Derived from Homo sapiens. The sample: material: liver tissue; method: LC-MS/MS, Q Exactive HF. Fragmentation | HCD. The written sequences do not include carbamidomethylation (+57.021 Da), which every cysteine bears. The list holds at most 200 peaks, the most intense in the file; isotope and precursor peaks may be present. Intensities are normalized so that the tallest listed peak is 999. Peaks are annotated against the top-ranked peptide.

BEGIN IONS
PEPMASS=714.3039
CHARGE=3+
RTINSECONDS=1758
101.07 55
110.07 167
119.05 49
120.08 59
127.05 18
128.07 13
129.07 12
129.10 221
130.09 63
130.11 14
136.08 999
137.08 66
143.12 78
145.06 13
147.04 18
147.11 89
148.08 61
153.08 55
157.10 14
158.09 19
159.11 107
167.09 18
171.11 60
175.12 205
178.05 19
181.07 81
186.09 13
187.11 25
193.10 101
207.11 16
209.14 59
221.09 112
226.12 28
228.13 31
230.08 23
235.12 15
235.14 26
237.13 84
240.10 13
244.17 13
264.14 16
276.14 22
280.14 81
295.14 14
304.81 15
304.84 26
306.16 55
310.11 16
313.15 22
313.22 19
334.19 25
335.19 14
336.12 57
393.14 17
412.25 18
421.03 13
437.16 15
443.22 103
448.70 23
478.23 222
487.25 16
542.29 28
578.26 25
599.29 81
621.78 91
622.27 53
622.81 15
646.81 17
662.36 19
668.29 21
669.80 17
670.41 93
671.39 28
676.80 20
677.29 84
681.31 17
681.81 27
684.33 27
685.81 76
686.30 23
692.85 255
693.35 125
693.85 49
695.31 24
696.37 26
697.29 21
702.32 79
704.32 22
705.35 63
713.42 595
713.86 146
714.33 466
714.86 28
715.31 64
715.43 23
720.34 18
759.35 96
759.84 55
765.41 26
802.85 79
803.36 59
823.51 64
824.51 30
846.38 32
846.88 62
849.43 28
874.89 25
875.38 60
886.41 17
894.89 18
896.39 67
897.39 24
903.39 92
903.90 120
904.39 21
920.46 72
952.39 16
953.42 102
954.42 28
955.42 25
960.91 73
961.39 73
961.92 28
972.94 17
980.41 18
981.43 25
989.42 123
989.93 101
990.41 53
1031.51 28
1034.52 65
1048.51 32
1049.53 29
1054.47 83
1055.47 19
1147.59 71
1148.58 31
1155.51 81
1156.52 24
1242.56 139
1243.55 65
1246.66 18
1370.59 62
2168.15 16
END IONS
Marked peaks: imm. Q = 101.07; imm. H = 110.07; imm. F = 120.08; GS-H2O internal = 127.05; imm. Y = 136.08; imm. Y+i = 137.08; GS internal = 145.06; a2 = 193.10; VH-CO internal = 209.14; b2 = 221.09; GDG internal = 230.08; VH internal = 237.13; FQ internal = 276.14; b3 = 336.12; b4 = 393.14; y7^2 = 448.70; y10^2 = 578.26; y11^2 = 621.78; y11^2+i = 622.27; y12-H2O^2 = 676.80; y12-NH3^2 = 677.29; y12^2 = 685.81; y6 = 759.35; y14^2 = 802.85; y14^2+i = 803.36; y15^2 = 846.38; y15^2+i = 846.88; y16^2 = 874.89; y17-NH3^2 = 894.89; y7 = 896.39; y7+i = 897.39; y17^2 = 903.39; y18-NH3^2 = 952.39; y8 = 953.42; y8+i = 954.42; y8+2i = 955.42; y18^2 = 960.91; y19-H2O^2 = 980.41; y19^2 = 989.42; y19^2+i = 989.93; y9 = 1054.47; y9+i = 1055.47; y10 = 1155.51; y10+i = 1156.52; y11 = 1242.56; y11+i = 1243.55; y12 = 1370.59
Proposed peptides:
  YGDGGSSFQSTTGHCVHMRG (prob. 0.99)
PTMs: only the fixed ones | Formula: C87H129N29O31S2 | Calculated mass: 2139.8851 Da | Matched intensity: 41% | Bonds covered: 13 of 19 | Protein match: Heterogeneous nuclear ribonucleoprotein H2 (HNRNPH2, P55795) | Protein positions: 276-295 | Precursor neutral mass: 2139.890 Da